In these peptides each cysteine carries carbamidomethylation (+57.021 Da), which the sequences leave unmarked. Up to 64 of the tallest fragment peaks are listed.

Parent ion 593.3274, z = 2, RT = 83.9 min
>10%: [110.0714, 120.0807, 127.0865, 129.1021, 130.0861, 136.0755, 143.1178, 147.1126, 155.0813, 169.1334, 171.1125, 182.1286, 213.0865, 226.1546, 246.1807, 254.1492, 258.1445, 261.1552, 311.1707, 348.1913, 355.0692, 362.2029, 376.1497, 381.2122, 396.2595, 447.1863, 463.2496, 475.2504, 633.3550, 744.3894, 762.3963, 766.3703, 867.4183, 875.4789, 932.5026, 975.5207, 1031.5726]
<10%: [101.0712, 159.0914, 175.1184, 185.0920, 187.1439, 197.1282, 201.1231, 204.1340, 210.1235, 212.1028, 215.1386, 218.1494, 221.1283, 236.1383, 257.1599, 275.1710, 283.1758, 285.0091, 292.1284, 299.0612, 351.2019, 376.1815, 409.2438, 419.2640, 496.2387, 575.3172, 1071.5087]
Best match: GPVGLEGLTSQK
Match confidence: 99%
Formula: C51H88N14O18; Theoretical neutral mass: 1184.6401 Da; Mass error: +0.1 ppm; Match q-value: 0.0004; Precursor neutral mass: 1184.640 Da
Peak assignments:
* 147.1126 = y1
* 275.1710 = y2
* 362.2029 = y3
* 463.2496 = y4
* 633.3550 = y6
* 762.3963 = y7
* 875.4789 = y8
* 932.5026 = y9
* 1031.5726 = y10
* 155.0813 = b2
* 254.1492 = b3
* 311.1707 = b4
* 129.1021 = y1-H2O
* 130.0861 = y1-NH3
* 257.1599 = y2-H2O
* 258.1445 = y2-NH3
* 744.3894 = y7-H2O
* 236.1383 = b3-H2O
* 127.0865 = a2
* 226.1546 = a3
* 283.1758 = a4
* 143.1178 = internal GL-CO
* 169.1334 = internal PV-CO
* 171.1125 = internal GL
* 187.1439 = internal LT-CO
* 197.1282 = internal PV
* 215.1386 = internal LT
* 101.0712 = Q immonium

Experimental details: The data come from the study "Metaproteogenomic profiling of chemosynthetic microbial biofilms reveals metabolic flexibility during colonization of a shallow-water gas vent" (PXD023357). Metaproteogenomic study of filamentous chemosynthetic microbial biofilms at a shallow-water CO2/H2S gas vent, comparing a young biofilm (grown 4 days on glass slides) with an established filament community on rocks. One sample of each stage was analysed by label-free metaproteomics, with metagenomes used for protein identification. Sample details: organism: microbial mat metagenome (Epsilon- and Gammaproteobacteria); material: filamentous microbial biofilm; setting: shallow-water marine gas vent, about 3 m depth; extract: total protein, Laemmli buffer and urea, in-gel trypsin digest; method: label-free nanoLC-MS/MS, C18, Q Exactive HF, data-dependent acquisition. Proteins were digested with trypsin.